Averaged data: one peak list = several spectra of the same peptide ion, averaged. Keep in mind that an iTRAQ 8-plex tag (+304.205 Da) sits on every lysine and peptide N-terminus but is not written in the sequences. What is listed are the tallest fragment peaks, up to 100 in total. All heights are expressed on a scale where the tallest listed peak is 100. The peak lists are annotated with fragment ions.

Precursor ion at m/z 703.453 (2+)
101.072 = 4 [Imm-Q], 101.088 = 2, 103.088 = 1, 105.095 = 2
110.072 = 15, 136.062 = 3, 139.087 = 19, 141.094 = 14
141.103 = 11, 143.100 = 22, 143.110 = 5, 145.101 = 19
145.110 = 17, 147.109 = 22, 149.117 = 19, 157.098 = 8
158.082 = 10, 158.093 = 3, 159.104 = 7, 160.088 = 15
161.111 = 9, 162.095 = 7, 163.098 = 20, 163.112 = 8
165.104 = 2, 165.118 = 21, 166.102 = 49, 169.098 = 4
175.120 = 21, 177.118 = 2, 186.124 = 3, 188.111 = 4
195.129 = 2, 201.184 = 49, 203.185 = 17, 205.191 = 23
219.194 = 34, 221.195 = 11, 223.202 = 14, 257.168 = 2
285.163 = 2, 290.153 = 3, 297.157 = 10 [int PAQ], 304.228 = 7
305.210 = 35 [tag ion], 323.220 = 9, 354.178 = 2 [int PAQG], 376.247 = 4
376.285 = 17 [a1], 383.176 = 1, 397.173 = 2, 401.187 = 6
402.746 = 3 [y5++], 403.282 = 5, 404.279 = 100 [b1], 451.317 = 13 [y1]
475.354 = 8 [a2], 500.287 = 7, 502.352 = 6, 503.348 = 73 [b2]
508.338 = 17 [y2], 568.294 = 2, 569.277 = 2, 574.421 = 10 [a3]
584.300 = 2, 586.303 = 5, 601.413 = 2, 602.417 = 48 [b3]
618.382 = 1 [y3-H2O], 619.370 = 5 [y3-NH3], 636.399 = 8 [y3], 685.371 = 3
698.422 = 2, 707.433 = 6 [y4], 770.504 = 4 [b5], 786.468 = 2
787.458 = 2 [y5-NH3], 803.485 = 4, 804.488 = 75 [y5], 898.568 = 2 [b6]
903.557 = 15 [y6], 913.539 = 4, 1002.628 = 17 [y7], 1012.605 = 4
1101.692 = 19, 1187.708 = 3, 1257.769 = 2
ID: VVVPAQGK
Match confidence: secure
Mods: only the fixed ones; Formula: C50[13C]14H112N16[15N]2O16; Intensity explained: 43%; Protein: Isocitrate dehydrogenase [NADP] (icd, P08200); Organism: Escherichia coli; Order not fixed by the main ion series: none

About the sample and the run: The biological material was derived from Escherichia coli. Fragmentation type: HCD.